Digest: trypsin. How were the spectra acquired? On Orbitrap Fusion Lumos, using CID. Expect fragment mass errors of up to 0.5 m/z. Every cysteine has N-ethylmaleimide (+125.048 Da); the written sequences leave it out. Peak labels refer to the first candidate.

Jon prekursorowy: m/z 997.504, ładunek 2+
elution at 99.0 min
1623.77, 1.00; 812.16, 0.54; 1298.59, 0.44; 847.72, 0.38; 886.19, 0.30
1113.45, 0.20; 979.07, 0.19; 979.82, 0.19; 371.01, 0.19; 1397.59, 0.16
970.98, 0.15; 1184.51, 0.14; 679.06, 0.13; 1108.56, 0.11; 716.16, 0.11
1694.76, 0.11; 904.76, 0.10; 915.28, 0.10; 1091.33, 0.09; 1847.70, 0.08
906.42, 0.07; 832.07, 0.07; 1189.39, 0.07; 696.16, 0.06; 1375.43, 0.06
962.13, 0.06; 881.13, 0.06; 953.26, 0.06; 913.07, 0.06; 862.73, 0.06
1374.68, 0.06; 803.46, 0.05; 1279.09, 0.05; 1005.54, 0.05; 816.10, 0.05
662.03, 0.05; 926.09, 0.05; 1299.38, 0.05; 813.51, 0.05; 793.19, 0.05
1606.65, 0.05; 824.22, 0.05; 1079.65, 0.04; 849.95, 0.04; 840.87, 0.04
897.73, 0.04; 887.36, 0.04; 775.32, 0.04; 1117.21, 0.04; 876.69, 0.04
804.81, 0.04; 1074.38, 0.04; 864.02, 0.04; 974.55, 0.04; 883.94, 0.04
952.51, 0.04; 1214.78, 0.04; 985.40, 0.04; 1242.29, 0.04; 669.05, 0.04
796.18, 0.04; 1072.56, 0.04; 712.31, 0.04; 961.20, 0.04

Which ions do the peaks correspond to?
716.16: y5
886.19: y7 +GL
1113.45: y9 +NL
1184.51: y10 +A
1298.59: y11 +N
1397.59: y12 +V
1623.77: y14 +PE
812.16: y14 2+
1694.76: y15 +A
847.72: y15 2+
904.76: y16 2+ +N
371.01: b4
696.16: b7 +PEV
881.13: b9 +NA
1108.56: b11 +NL
1847.70: b17
1606.65: y14-NH3
679.06: b7-NH3
793.19: b8-NH3
1091.33: b11-NH3
887.36: y7 isotope

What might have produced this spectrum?
NANAPEVNANLGLCELVK
Conf.: 99%

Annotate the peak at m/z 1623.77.
m/z 1623.77 is y14: the last 14 residues (PEVNANLGLCELVK), charge 1+.

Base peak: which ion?
m/z: 1623.77 | Ion: y14 | Description: the last 14 residues (PEVNANLGLCELVK), charge 1+

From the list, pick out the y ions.
y5, y7, y9, y10, y11, y12, y14, y15 and y16.

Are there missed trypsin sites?
Missed cleavages: none.